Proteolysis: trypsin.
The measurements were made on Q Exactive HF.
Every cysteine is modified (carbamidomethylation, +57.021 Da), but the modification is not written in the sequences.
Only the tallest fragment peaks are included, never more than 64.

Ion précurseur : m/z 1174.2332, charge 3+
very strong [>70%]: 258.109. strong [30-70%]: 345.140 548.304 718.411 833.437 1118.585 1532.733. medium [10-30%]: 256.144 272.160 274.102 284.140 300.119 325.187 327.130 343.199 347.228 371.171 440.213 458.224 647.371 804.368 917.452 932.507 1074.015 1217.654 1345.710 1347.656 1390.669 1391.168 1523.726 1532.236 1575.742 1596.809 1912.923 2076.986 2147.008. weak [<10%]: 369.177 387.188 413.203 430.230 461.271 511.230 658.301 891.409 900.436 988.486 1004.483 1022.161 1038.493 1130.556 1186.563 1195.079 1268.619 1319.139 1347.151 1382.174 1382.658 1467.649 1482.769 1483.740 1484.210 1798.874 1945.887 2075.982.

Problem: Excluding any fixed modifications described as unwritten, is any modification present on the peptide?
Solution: Modifications to report: none.

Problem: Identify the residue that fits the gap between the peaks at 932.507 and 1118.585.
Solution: Difference 186.078, in line with tryptophan (W) (residue mass 186.079).

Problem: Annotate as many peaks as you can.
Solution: 347.228 = y3 +SLK | 461.271 = y4 +N | 548.304 = y5 +S | 647.371 = y6 +V | 718.411 = y7 +A | 833.437 = y8 +D | 932.507 = y9 +V | 1118.585 = y10 +W | 1217.654 = y11 +V | 1345.710 = y12 +Q | 1482.769 = y13 +H | 1596.809 = y15 +GG | 1798.874 = y17 +SD | 1912.923 = y18 +N | 2075.982 = y19 +Y | 1038.493 = y19^2 | 2147.008 = y20 +A | 1074.015 = y20^2 | 1130.556 = y21^2 +I | 1347.151 = y25^2 | 1390.669 = y26^2 +S | 1532.236 = y28^2 +PW | 1575.742 = y29^2 +S | 258.109 = b3 +ADA | 458.224 = b5 +IS | 1523.726 = y28-NH3^2 | 440.213 = b5-H2O | 430.230 = a5 | 256.144 = internal PW-CO | 272.160 = internal AIS | 284.140 = internal PW | 371.171 = internal SPW | 387.188 = internal DAIS | 1347.656 = y25^2 isotope | 1391.168 = y26^2 isotope | 1532.733 = y28^2 isotope | 2076.986 = y19 isotope

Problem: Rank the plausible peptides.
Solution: ADAISPWSGTFQIAYNSDGGHQVWVDAVSNSLK
Est. probability: 99%
Could also be: none found

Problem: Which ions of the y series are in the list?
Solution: y3, y4, y5, y6, y7, y8, y9, y10, y11, y12, y13, y15, y17, y18, y19, y20, y21, y25, y26, y28 and y29.

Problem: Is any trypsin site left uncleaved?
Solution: The peptide contains none.

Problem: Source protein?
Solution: ABC transporter substrate-binding protein (MLI01_17770, A0A4Y4B843, Microbacterium maritypicum), residues 374 to 406.